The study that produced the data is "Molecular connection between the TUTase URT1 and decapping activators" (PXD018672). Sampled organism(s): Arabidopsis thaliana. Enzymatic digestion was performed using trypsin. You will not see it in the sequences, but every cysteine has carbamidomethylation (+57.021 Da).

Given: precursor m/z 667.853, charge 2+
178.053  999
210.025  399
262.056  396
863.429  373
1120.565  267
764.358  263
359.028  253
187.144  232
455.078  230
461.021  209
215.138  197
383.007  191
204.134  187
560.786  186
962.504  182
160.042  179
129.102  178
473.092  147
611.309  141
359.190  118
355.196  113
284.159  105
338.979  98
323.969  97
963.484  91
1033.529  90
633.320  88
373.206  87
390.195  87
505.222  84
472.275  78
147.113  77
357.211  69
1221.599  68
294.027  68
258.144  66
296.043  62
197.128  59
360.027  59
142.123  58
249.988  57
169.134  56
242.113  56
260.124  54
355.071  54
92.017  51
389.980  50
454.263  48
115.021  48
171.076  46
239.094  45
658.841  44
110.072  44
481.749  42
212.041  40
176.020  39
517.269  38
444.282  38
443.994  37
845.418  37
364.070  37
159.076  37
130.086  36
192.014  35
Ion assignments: y1-H2O = 129.102, y1-NH3 = 130.086, y1 = 147.113, int SA = 159.076, a2 = 187.144, b2-H2O = 197.128, y2 = 204.134, b2 = 215.138, int TSA-H2O = 242.113, int SAV = 258.144, int TSA = 260.124, b3-H2O = 284.159, b4-H2O = 355.196, int SAVV = 357.211, int TSAV = 359.190, b4 = 373.206, y4 = 390.195, a5 = 444.282, b5-H2O = 454.263, b5 = 472.275, y9^2 = 481.749, y5 = 505.222, y10^2 = 517.269, y11^2 = 560.786, y12^2 = 611.309, y6 = 633.320, p-H2O^2 = 658.841, y7 = 764.358, y8-H2O = 845.418, y8 = 863.429, y9 = 962.504, y10 = 1033.529, y11 = 1120.565, y12 = 1221.599
Assignment: ITSAVVMKDGEGK (confidence 99%)
Modifications: none
Chemical formula: C56H99N15O20S
Calculated mass: 1333.6912 Da
Matched intensity: 48%
Backbone bonds with an ion: 11 of 12
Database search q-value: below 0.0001
Order not fixed by the main ion series: G10-E11